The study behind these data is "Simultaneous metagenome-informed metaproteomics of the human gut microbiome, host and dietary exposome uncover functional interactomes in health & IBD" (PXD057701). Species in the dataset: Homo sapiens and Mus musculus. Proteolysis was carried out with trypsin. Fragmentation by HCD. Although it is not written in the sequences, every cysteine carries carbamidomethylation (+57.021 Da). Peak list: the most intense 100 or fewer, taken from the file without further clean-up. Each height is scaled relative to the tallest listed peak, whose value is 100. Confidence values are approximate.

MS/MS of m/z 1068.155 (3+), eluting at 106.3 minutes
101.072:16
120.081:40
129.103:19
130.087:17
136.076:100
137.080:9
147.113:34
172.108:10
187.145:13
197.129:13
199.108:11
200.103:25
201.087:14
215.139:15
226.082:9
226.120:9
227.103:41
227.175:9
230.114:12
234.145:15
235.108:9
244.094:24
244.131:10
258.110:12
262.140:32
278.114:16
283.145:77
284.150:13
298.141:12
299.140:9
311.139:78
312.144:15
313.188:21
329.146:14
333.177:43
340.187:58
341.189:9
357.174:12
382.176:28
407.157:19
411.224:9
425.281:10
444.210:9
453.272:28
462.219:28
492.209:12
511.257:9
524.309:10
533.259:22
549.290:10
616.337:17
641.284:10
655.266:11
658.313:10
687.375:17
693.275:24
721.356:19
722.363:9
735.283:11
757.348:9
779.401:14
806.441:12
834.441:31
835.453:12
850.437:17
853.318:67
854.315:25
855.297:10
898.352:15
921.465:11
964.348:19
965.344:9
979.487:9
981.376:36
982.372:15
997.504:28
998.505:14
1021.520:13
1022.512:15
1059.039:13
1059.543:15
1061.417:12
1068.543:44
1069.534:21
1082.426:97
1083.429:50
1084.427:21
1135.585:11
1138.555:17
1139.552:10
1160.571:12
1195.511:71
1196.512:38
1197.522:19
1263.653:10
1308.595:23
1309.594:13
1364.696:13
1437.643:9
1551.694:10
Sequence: FYAPELLYYAEQYNEILTQCCAEADK (very high)
PTMs: only the fixed ones
Elemental formula: C144H208N32O47S2
Theoretical neutral mass: 3201.4311 Da
Intensity explained: 77%
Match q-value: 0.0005
Protein match: Albumin (Alb, P07724)
Location: 173-198
Species: Mus musculus
Termini: one end was not made by the enzyme
What each peak is: 101.072 = Imm-Q | 120.081 = Imm-F | 129.103 = y1-H2O | 130.087 = y1-NH3 | 136.076 = Imm-Y | 137.080 = Imm-Y isotope | 147.113 = y1 | 187.145 = internal LT-CO | 197.129 = internal LT-H2O | 199.108 = internal PE-CO | 201.087 = internal AE | 215.139 = internal LT | 226.082 = internal NE-H2O | 227.103 = internal PE | 227.175 = internal LL | 230.114 = internal TQ | 235.108 = internal YA | 244.094 = internal NE | 244.131 = y2-H2O | 258.110 = internal EQ | 262.140 = y2 | 278.114 = internal YN | 283.145 = a2 | 284.150 = a2 isotope | 298.141 = internal APE | 311.139 = b2 | 312.144 = b2 isotope | 329.146 = internal AEQ | 333.177 = y3 | 340.187 = internal PEL | 341.189 = internal PEL isotope | 382.176 = b3 | 407.157 = internal YNE | 411.224 = internal APEL | 444.210 = y4-H2O | 453.272 = internal PELL | 462.219 = y4 | 492.209 = internal YAEQ | 511.257 = internal LYYA | 533.259 = y5 | 616.337 = internal PELLY | 721.356 = b6 | 722.363 = b6 isotope | 779.401 = internal PELLYY | 806.441 = a7 | 834.441 = b7 | 853.318 = y7 | 854.315 = y7 isotope | 964.348 = y8-NH3 | 965.344 = y8-NH3 isotope | 979.487 = b8-H2O | 981.376 = y8 | 982.372 = y8 isotope | 997.504 = b8 | 998.505 = b8 isotope | 1082.426 = y9 | 1083.429 = y9 isotope | 1084.427 = y9 2nd isotope | 1160.571 = b9 | 1195.511 = y10 | 1196.512 = y10 isotope | 1197.522 = y10 2nd isotope | 1308.595 = y11 | 1309.594 = y11 isotope | 1437.643 = y12